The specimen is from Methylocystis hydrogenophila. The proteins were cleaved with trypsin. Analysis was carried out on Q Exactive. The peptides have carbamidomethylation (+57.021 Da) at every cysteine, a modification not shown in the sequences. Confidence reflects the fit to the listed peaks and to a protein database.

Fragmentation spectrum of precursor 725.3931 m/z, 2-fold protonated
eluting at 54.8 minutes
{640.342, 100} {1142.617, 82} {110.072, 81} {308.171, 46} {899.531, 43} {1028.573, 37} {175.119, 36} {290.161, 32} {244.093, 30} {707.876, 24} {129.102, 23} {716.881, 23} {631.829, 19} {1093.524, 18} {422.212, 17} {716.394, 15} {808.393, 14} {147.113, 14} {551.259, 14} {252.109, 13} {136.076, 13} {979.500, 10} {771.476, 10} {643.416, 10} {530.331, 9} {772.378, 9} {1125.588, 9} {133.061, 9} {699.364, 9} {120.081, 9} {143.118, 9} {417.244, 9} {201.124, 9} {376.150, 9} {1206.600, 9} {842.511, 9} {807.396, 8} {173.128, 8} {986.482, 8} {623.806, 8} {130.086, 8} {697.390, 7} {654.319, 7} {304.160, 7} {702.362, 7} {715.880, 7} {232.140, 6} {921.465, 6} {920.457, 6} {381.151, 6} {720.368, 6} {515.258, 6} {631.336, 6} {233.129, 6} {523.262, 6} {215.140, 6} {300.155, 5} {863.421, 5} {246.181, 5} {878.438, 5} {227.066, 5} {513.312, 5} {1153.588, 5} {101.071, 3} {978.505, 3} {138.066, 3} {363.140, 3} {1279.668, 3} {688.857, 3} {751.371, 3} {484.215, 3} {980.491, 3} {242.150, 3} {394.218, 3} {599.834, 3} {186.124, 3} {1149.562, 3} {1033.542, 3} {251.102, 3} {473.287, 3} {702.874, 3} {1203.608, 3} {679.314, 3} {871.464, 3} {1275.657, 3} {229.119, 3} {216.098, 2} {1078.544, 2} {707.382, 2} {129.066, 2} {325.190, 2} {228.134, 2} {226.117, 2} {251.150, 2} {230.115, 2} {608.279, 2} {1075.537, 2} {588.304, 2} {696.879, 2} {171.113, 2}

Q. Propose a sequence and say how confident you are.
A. GLHNEGAQLLLER
Certainty: 0.99
Lower-ranked matches: nothing close

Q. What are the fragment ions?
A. imm. Q (101.07); imm. H (110.07); internal GA (129.07); a2 (143.12); b2 (171.11); y1 (175.12); internal NE-CO (216.10); internal QL (242.15); internal NE (244.09); internal LH (251.15); internal HN (252.11); b3-H2O (290.16); y2 (304.16); b3 (308.17); internal HNE-H2O (363.14); internal HNE (381.15); a4 (394.22); y3 (417.24); b4 (422.21); a5 (523.26); y4 (530.33); b5 (551.26); b6 (608.28); y11-H2O^2 (631.34); y11-NH3^2 (631.83); y11^2 (640.34); y5 (643.42); b7 (679.31); y12^2 (696.88); precursor-H2O^2 (716.39); precursor-NH3^2 (716.88); y6 (771.48); y7 (842.51); y8 (899.53); b9 (920.46); b9 isotope (921.47); y9 (1028.57); b10 (1033.54); y10-NH3 (1125.59); y10 (1142.62); b12 (1275.66); y11 (1279.67)

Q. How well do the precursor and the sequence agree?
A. theoretical_mz=725.3941; error=-1.3 ppm.